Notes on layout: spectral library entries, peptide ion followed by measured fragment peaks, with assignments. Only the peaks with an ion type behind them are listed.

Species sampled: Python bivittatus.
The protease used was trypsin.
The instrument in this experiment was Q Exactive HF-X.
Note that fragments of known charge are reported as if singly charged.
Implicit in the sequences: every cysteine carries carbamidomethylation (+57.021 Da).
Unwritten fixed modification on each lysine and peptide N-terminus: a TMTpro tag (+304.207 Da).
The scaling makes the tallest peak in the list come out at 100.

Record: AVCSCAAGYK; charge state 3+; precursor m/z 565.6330
136.076 21 imm Y
305.214 28 cleaved tag
376.253 22 b1
451.320 100 y1
475.320 42 b2
614.383 13 y2
635.350 33 b3
671.405 25 y3
704.369 8 b4-H2O
722.383 8 b4
742.443 9 y4
ID confidence: near certain, 99%

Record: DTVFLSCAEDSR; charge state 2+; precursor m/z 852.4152
112.087 3 imm R-NH3
120.081 3 imm F
158.092 5 y1-NH3
175.119 15 y1
245.124 4 y2-NH3
262.151 100 y2
305.214 8 cleaved tag
360.152 2 y3-NH3
377.178 8 y3
420.241 22 b1
521.289 11 b2
577.259 3 y5
592.363 4 a3
602.347 3 b3-H2O
620.357 18 b3
737.289 3 y6
739.431 4 a4
767.426 22 b4
824.321 9 y7
880.511 6 b5
937.406 3 y8
949.529 3 b6-H2O
967.540 2 b6
1198.610 3 b8
ID confidence: near certain, 99%